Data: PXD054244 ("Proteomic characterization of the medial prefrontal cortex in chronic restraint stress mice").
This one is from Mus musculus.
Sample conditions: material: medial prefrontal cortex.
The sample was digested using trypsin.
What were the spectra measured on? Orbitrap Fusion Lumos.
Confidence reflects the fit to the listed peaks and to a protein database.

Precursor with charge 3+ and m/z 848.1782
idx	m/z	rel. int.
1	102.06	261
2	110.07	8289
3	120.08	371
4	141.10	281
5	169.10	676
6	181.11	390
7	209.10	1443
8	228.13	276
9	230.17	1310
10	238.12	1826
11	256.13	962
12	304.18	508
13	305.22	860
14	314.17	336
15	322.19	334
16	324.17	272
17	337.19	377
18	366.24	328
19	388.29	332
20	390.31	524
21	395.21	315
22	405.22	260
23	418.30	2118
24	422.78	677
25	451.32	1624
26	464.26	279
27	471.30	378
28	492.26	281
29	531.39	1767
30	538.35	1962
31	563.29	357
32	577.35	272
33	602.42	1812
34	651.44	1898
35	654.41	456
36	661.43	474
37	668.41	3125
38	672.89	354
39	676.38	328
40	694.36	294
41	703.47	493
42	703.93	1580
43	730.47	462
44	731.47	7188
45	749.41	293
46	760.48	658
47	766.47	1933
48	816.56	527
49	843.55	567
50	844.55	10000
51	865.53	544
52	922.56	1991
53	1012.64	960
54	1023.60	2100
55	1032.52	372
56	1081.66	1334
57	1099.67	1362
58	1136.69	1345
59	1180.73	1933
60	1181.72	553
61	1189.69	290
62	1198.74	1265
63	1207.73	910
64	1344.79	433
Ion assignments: immonium E = 102.06, immonium H = 110.07, internal PA-CO = 141.10, internal PA = 169.10, internal HA-CO = 181.11, internal HA = 209.10, internal PAS-H2O = 238.12, internal PAS = 256.13, intact tag = 305.22, internal LAE = 314.17, internal HAL = 322.19, internal SVH = 324.17, a1+ = 390.31, internal ASVH = 395.21, b1+ = 418.30, y1+ = 451.32, b2+ = 531.39, y2+ = 538.35, internal PASVHA = 563.29, b3+ = 602.42, y3+ = 651.44, b10++ = 668.41, y10++ = 672.89, a4+ = 703.47, b11++ = 703.93, b4+ = 731.47, y4+ = 766.47, a5+ = 816.56, b5+ = 844.55, y5+ = 865.53, y6+ = 922.56, b7+ = 1012.64, y7+ = 1023.60, b8-H2O+ = 1081.66, b8+ = 1099.67, y8+ = 1136.69, b9-H2O+ = 1180.73, b9+ = 1198.74, y9+ = 1207.73, y10+ = 1344.79
Sequence: (tmtpro)-LLAELPASVHALTGVDLSK(tmtpro)
Confidence: 99%
Competing matches: none found
Chemical formula: C103[13C]14H198N24[15N]4O33
Calculated mass: 2541.5027 Da
Share of listed intensity explained: 87%
Backbone bonds with an ion: 17 of 18
Organism: Mus musculus
Neutral mass: 2541.513 Da
Residues the ladder does not order: P6-A7